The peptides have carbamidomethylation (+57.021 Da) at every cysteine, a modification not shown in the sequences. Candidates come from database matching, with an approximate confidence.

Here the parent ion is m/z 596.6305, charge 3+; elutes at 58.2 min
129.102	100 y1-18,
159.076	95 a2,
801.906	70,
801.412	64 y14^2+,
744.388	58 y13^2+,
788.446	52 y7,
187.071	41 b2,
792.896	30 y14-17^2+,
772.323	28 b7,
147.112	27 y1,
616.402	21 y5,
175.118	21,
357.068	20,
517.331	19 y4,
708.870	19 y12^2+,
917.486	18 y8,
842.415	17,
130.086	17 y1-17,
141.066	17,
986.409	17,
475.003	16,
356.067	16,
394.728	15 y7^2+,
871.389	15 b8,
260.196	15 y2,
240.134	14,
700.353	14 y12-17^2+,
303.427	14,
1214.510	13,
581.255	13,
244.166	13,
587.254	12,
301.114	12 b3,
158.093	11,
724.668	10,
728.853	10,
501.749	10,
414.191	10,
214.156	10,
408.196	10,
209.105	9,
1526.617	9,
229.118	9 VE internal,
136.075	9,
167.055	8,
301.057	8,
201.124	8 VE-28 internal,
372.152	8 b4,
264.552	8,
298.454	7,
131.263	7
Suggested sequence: DANAERDVEGDVEKIK (prob. 0.99)
Mods: none
Molecular formula: C73H122N22O30
Calculated monoisotopic mass: 1786.8697 Da
Explained intensity: 63%
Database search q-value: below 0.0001
From protein: Electron transfer flavoprotein subunit beta (BATR1942_12025, A0ABM5LZL8)
Precursor neutral mass: 1786.870 Da
Order not shown by the fragments: D1-A2, E5-D7, G10-D11, E13-K14

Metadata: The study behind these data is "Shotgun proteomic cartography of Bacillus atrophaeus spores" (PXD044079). The sample comes from Bacillus atrophaeus ATCC 9372. Spore proteins briefly migrated on SDS-PAGE, excised as a single band, trypsin digested, and analysed by LC-MS/MS on a Q Exactive HF. Experimental condition: strain: ATCC 9372; material: spores; extract: SDS-PAGE single band, trypsin digest. Enzymatic digestion was performed using trypsin. The mass spectrometer was Q Exactive HF.